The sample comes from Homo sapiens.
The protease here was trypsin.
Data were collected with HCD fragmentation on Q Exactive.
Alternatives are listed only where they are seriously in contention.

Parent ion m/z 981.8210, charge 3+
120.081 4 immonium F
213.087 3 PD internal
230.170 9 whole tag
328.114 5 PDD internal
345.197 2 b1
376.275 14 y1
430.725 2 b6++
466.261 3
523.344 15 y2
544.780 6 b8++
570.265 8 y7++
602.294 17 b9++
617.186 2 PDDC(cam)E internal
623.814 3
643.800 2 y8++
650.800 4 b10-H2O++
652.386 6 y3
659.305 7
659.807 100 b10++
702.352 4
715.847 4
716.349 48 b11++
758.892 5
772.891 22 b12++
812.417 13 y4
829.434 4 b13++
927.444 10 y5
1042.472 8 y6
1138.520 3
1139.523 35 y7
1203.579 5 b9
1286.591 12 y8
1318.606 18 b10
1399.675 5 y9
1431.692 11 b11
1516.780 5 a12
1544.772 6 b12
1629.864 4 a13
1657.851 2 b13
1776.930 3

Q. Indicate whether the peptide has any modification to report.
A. Yes. Modification entry: a TMT 6/10/11-plex tag on the N-terminus, carbamidomethylation on C18 and a TMT 6/10/11-plex tag on K21.

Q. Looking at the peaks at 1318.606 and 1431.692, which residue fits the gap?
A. Spacing 113.086 -> leucine or isoleucine (L/I), residue mass 113.084.

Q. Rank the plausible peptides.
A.
#1 (tmt)-DRTSGNVEDDLIIFPDDC(cam)EFK(tmt)	almost certain

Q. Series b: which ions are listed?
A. b1, b6, b8, b9, b10, b11, b12 and b13.

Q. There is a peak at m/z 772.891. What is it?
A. You are looking at b12++ at m/z 772.891, which corresponds to the first 12 residues (DRTSGNVEDDLI), charge 2+.

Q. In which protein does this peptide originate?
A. Proteasomal ubiquitin receptor ADRM1 (ADRM1, Q16186), residues 63 to 83.

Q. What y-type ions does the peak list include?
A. y1, y2, y3, y4, y5, y6, y7, y8 and y9.